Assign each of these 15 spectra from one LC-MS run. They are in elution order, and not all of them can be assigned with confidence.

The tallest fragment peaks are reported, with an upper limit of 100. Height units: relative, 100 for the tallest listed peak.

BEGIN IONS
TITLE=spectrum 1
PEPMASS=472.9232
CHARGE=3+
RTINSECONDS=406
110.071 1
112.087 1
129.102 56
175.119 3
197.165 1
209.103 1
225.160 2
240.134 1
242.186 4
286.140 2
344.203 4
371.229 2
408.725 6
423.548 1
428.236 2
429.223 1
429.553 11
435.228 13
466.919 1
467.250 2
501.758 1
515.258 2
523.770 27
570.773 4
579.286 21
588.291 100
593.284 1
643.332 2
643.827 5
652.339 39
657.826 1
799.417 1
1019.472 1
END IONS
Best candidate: LKETEEK[+114.0429]NRR
Estimated probability: 0.98
Bonds covered: 6 of 9; Protein match: Inorganic phosphate transporter (A0A0F7SEH5); Precursor neutral mass: 1415.748 Da
Assignments: Imm-R-17 at 112.087; y1 at 175.119; b2-17 at 225.160; b2 at 242.186; y4^2+ at 344.203; b3 at 371.229; y5^2+ at 408.725; y3-17 at 428.236; y9^3+ at 435.228; prec-18^3+ at 466.919; prec-17^3+ at 467.250; y7-17^2+ at 515.258; y7^2+ at 523.770; y8-18^2+ at 579.286; y8^2+ at 588.291; y9-18^2+ at 643.332; y9-17^2+ at 643.827; y9^2+ at 652.339; y5-17 at 799.417

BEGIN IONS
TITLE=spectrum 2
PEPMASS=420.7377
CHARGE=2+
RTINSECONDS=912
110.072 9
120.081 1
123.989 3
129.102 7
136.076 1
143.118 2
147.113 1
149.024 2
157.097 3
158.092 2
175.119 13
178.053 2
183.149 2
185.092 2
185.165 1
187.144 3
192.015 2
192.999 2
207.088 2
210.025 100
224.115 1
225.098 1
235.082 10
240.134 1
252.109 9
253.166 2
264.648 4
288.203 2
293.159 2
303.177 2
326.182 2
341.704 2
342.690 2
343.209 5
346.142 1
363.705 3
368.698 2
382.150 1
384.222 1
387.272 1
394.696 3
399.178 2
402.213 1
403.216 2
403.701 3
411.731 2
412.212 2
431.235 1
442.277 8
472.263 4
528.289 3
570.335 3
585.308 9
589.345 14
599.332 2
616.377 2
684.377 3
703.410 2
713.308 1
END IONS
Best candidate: HSSLLQR
Estimated probability: 0.60
Lower-ranked matches: another sequence or form (prob. 0.40)
Precursor neutral mass: 839.461 Da
Assignments: Imm-H at 110.072; y1-17 at 158.092; y1 at 175.119; b2-18 at 207.088; b2 at 225.098; y2 at 303.177; prec-18^2+ at 411.731; y5 at 616.377; y6 at 703.410

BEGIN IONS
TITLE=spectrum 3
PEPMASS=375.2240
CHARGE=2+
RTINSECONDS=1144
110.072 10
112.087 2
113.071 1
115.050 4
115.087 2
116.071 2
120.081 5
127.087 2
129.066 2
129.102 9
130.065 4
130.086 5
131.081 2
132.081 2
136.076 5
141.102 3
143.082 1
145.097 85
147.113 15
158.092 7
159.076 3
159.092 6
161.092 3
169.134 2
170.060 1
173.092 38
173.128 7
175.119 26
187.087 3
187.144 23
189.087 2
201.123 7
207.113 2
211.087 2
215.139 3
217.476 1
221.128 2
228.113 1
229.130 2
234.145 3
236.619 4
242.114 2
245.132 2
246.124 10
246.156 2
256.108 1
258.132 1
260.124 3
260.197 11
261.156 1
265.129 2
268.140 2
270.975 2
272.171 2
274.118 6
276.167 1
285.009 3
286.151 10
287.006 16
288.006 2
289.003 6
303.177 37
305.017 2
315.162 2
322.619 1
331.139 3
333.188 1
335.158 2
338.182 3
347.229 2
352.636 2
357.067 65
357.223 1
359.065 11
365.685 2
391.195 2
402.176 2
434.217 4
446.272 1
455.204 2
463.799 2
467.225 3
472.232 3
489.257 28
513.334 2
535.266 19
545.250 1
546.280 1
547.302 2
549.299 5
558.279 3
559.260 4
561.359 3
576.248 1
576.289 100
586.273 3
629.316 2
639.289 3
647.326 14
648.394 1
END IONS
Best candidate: TSLTSIK
Estimated probability: 0.45
Lower-ranked matches: another sequence or form (prob. 0.55)
Precursor neutral mass: 748.433 Da
Assignments: y1-18 at 129.102; y1-17 at 130.086; y1 at 147.113; a2 at 161.092; b2 at 189.087; y2 at 260.197; y3 at 347.229; y5 at 561.359; y6 at 648.394

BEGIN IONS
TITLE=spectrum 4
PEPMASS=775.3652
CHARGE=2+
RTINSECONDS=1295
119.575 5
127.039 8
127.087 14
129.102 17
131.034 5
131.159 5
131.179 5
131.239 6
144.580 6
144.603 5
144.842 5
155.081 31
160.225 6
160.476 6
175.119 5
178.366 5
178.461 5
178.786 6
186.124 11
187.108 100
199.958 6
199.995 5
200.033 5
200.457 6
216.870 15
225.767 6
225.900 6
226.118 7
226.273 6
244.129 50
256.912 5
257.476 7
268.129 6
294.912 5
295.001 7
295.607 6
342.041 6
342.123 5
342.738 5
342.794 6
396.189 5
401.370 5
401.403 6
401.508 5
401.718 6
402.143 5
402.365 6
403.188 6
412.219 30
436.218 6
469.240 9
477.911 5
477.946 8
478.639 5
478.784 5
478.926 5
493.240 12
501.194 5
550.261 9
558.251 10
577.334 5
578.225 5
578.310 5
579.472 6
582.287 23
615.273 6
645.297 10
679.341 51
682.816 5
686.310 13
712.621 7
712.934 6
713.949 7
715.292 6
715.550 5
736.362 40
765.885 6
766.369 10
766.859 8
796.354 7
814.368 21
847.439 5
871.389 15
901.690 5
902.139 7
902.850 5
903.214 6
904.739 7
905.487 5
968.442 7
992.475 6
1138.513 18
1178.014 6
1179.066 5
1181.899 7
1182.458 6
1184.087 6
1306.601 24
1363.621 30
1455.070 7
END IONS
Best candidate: none found
Precursor neutral mass: 1548.716 Da

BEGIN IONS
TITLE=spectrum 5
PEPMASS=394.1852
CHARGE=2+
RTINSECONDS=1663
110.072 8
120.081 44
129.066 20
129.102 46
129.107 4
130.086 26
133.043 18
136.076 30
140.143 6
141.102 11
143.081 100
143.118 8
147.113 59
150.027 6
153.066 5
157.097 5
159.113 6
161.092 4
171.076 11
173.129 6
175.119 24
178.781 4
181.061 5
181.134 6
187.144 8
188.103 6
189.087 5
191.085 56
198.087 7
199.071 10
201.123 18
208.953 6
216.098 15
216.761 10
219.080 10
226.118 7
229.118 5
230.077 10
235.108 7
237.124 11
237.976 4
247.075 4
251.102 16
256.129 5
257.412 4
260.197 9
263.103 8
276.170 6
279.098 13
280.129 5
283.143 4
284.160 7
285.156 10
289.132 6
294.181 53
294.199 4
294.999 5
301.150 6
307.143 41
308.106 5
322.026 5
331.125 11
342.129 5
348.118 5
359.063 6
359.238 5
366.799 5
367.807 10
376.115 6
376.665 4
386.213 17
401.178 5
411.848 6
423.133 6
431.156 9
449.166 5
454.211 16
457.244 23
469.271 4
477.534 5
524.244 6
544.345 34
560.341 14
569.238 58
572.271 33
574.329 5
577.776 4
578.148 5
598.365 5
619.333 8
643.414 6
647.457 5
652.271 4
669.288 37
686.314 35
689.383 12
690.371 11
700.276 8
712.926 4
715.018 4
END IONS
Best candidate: unidentified
Precursor neutral mass: 786.356 Da

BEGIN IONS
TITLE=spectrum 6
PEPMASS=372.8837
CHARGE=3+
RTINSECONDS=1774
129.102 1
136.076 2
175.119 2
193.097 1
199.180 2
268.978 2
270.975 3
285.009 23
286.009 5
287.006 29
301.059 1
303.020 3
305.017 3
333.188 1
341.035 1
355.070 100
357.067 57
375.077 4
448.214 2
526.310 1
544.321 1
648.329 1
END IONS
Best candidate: LIK[+114.0429]SLDSAR
Estimated probability: 0.70
Lower-ranked matches: another sequence or form (prob. 0.30)
Precursor neutral mass: 1115.629 Da
Assignments: y1 at 175.119; a2 at 199.180; y3 at 333.188; y4 at 448.214; y6 at 648.329

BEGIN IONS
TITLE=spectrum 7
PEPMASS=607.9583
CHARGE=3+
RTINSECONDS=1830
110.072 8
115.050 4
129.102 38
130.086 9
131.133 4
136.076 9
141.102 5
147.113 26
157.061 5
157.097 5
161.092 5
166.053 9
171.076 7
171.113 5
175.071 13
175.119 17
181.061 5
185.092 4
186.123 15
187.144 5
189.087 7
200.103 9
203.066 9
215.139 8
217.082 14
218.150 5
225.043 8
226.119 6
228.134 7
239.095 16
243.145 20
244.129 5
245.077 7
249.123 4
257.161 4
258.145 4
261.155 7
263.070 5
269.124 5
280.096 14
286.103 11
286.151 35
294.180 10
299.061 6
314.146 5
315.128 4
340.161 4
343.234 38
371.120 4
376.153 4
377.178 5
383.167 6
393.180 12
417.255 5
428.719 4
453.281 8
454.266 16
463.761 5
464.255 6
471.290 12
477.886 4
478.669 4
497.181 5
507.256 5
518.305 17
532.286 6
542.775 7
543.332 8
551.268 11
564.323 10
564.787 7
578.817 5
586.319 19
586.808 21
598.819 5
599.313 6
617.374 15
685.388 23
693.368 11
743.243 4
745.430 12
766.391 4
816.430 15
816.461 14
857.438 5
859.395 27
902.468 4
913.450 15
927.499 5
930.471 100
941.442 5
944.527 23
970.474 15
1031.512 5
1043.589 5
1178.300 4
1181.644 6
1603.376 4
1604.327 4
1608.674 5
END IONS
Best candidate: DSTSDDSAVQAQVTK[+114.0429]R
Estimated probability: 0.99
Bonds covered: 9 of 15; Protein match: Nuclear transport receptor Karyopherin-beta2/Transportin (Importin beta superfamily) (A0A0F7SQ57); Precursor neutral mass: 1820.853 Da
Assignments: a2 at 175.071; y1 at 175.119; b2 at 203.066; b3-18 at 286.103; y2 at 417.255; y7-18^2+ at 463.761; y7-17^2+ at 464.255; y3 at 518.305; y4 at 617.374; y5 at 745.430; y6 at 816.461; y7-17 at 927.499; y7 at 944.527; y8 at 1043.589

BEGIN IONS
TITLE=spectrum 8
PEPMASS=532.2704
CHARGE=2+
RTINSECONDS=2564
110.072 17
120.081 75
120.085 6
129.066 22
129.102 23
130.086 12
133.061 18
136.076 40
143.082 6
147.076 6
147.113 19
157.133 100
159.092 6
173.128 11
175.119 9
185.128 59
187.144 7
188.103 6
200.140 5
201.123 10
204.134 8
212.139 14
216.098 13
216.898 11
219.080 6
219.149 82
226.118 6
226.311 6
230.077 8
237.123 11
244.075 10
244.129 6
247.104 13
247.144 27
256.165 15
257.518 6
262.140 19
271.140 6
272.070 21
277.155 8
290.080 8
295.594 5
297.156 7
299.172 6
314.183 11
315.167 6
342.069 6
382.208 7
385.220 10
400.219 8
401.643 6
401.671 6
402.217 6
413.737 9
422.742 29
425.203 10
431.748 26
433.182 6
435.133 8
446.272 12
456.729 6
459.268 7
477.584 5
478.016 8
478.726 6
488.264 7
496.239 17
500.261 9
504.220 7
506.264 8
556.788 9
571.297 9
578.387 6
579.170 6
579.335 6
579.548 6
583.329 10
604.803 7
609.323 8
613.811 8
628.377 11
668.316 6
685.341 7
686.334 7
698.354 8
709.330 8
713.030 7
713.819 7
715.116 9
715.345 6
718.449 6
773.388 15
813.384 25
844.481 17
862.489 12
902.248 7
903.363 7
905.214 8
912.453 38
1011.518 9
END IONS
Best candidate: FVAK[+114.0429]AWNN
Estimated probability: 0.70
Lower-ranked matches: another sequence or form (prob. 0.30)
Precursor neutral mass: 1062.526 Da
Assignments: Imm-F at 120.081; y1 at 133.061; Imm-W at 159.092; a2 at 219.149; y2-17 at 230.077; y2 at 247.104; b2 at 247.144; b6-18^2+ at 400.219; y3 at 433.182; y4 at 504.220

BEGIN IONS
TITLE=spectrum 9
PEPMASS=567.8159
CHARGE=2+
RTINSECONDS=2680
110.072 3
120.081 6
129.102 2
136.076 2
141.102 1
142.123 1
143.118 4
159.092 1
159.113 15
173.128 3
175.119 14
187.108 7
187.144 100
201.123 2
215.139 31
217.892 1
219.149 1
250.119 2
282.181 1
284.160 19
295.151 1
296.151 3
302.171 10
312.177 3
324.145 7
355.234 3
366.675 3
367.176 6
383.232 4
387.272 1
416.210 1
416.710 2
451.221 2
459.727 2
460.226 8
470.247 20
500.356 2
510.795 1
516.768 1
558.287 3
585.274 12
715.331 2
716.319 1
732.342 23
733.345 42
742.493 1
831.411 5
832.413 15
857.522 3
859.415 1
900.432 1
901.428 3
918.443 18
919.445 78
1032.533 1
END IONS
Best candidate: NYDK[+114.0429]LLVR
Estimated probability: 0.85
Lower-ranked matches: another sequence or form (prob. 0.15)
Bonds covered: 6 of 7; Protein match: H/ACA ribonucleoprotein complex subunit CBF5 (A0A0F7SG67); Precursor neutral mass: 1133.617 Da
Assignments: Imm-Y at 136.076; y1 at 175.119; a2 at 250.119; y3 at 387.272; y4 at 500.356; y7^2+ at 510.795; y5 at 742.493; y6 at 857.522
Looks chimeric with: TLSVFDSAHR, 2+, precursor 566.79. Ions: b2 at 215.139; b3 at 302.171; y2 at 312.177; y4 at 470.247; y5 at 585.274; y6 at 732.342; y7 at 831.411; y8 at 918.443

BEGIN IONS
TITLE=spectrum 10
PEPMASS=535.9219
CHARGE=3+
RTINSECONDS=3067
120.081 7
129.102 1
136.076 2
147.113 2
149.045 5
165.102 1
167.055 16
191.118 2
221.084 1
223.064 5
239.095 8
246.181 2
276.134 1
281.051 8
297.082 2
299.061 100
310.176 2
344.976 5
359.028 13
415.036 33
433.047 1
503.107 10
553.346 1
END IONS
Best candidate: no confident match
Precursor neutral mass: 1604.744 Da

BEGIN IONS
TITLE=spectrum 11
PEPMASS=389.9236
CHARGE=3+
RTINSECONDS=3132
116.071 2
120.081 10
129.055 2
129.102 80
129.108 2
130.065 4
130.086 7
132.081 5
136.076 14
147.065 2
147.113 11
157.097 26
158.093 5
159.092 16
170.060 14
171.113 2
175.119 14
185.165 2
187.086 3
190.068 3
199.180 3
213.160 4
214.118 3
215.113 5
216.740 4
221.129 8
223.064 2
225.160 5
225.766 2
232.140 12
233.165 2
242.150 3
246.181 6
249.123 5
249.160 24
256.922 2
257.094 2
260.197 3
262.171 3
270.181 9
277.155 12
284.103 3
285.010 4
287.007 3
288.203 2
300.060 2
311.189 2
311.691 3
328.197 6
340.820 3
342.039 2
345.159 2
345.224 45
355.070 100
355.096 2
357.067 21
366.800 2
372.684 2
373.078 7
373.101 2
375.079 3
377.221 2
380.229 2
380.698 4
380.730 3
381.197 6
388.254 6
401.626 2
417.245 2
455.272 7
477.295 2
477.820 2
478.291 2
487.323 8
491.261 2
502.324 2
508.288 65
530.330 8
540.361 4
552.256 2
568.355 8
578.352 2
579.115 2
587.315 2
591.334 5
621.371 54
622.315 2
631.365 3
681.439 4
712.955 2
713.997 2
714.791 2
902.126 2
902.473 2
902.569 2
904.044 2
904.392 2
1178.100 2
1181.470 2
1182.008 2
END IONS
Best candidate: LRGQLLVAAVK
Estimated probability: 0.75
Lower-ranked matches: another sequence or form (prob. 0.25)
Precursor neutral mass: 1166.749 Da
Assignments: y1-18 at 129.102; y1-17 at 130.086; y1 at 147.113; y2 at 246.181; y4 at 388.254; b4 at 455.272; y5 at 487.323; b10-18^2+ at 502.324; a5 at 540.361; b5 at 568.355; b6 at 681.439
Looks chimeric with: GVLYLGR, 2+, precursor 389.23. Ions: b2 at 157.097; y1 at 175.119; y2 at 232.140; b3 at 270.181; y3 at 345.224; y4 at 508.288; y5 at 621.371

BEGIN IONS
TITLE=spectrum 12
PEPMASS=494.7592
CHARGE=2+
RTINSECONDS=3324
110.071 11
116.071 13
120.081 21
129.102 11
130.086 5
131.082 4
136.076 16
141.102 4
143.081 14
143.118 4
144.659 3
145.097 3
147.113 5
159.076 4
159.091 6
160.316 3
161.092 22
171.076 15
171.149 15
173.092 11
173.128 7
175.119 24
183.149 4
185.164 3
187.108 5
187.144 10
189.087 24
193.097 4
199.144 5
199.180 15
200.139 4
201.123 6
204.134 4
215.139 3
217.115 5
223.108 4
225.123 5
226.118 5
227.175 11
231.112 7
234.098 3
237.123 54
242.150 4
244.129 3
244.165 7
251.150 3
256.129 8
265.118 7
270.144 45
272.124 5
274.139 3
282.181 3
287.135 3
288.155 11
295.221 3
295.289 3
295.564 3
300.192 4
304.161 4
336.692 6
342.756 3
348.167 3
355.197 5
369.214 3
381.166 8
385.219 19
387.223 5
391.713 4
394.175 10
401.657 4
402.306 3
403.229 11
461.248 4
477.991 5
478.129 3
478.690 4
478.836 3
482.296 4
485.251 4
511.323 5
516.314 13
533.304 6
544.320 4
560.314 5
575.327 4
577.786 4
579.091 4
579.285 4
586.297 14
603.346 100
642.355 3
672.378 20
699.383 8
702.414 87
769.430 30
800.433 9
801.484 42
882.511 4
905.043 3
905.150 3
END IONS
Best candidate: TSTLTFYR
Estimated probability: 0.80
Lower-ranked matches: another sequence or form (prob. 0.20)
Precursor neutral mass: 987.504 Da
Assignments: Imm-F at 120.081; Imm-Y at 136.076; a2 at 161.092; b2-18 at 171.076; y1 at 175.119; b2 at 189.087; b3-18 at 272.124; y6-18^2+ at 391.713; y3 at 485.251; y4 at 586.297; y5 at 699.383; y6 at 800.433
Looks chimeric with: STVVSLVER, 2+, precursor 495.29. Ions: b3 at 288.155; y2 at 304.161; b4 at 387.223; y3 at 403.229; y4 at 516.314; y5 at 603.346; y6 at 702.414; y7 at 801.484

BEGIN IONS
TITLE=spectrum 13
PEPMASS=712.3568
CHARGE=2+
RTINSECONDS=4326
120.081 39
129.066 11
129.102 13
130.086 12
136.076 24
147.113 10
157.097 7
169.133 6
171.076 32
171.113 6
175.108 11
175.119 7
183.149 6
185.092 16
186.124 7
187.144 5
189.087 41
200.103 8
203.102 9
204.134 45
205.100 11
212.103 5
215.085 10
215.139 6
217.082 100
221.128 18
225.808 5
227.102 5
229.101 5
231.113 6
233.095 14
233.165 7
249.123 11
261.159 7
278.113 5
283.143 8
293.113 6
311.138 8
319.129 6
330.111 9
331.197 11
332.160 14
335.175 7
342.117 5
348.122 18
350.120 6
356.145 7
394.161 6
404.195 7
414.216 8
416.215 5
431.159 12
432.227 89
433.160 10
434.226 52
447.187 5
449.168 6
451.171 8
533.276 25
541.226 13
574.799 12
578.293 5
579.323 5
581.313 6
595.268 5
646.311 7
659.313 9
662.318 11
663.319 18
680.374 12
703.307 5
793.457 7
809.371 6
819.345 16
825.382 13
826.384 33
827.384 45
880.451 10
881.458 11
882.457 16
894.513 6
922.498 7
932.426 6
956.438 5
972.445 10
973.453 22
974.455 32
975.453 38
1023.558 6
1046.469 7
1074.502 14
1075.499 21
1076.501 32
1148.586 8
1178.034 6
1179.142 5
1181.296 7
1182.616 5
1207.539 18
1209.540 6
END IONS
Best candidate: TSSPEEITAGYLR
Estimated probability: 0.95
Bonds covered: 8 of 12; Protein match: Uncharacterized conserved protein (Neuroblastoma-amplified protein) (A0A0F7SH56); Precursor neutral mass: 1422.699 Da
Assignments: Imm-Y at 136.076; b2-18 at 171.076; y1 at 175.119; b2 at 189.087; y10^2+ at 574.799; y5 at 579.323; y6 at 680.374; y7 at 793.457; b8-18 at 827.384; y8 at 922.498; b10 at 973.453; y10 at 1148.586
Looks chimeric with: TDMTFYETPMGK, 2+, precursor 710.81. Ions: y1 at 147.113; y2 at 204.134; b2 at 217.082; y3 at 335.175; b3 at 348.122; y4 at 432.227; b4 at 449.168; y5 at 533.276; y6 at 662.318; y7 at 825.382; y8 at 972.445

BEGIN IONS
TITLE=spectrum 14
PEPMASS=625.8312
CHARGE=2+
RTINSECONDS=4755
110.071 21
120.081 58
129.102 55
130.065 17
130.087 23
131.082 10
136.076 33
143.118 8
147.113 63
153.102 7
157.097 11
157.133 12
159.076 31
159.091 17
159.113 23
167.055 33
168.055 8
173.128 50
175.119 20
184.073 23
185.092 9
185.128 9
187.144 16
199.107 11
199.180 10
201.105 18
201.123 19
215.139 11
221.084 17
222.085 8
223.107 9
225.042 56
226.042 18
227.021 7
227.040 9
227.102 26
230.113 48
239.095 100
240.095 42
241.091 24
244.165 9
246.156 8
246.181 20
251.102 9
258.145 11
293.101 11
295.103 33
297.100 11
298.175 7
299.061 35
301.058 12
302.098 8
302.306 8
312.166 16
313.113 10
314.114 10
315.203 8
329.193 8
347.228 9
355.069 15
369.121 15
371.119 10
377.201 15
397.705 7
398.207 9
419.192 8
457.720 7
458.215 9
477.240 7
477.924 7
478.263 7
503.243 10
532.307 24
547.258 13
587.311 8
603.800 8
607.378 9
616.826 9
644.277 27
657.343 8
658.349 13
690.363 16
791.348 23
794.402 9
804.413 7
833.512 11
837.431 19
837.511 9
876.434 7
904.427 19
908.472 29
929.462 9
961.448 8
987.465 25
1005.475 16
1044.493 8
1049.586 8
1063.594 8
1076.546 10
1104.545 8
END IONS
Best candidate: RWDADFLTVK
Estimated probability: 0.95
Bonds covered: 7 of 9; Protein match: Predicted oxidoreductase (A0A0F7SSW9); Precursor neutral mass: 1249.648 Da
Assignments: Imm-F at 120.081; y1-18 at 129.102; y1-17 at 130.087; y1 at 147.113; Imm-W at 159.091; y2 at 246.181; int. DAD at 302.098; y3 at 347.228; b3 at 458.215; b8^2+ at 503.243; y5 at 607.378; prec-18^2+ at 616.826; b5 at 644.277; b6 at 791.348; a7 at 876.434; b7 at 904.427; y8 at 908.472; b8-18 at 987.465; b8 at 1005.475; y9-18 at 1076.546; b9 at 1104.545

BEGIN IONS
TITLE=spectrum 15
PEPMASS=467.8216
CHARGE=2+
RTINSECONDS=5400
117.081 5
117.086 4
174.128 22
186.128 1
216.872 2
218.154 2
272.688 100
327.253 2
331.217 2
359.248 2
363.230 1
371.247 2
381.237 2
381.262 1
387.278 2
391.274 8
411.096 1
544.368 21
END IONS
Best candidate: no peptide assigned
Precursor neutral mass: 933.629 Da

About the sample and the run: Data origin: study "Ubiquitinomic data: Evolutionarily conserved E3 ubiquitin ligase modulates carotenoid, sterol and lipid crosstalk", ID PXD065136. Source species: Phaffia rhodozyma. The peptides come from proteins digested with trypsin. Which instrument and fragmentation? Q Exactive HF-X and HCD.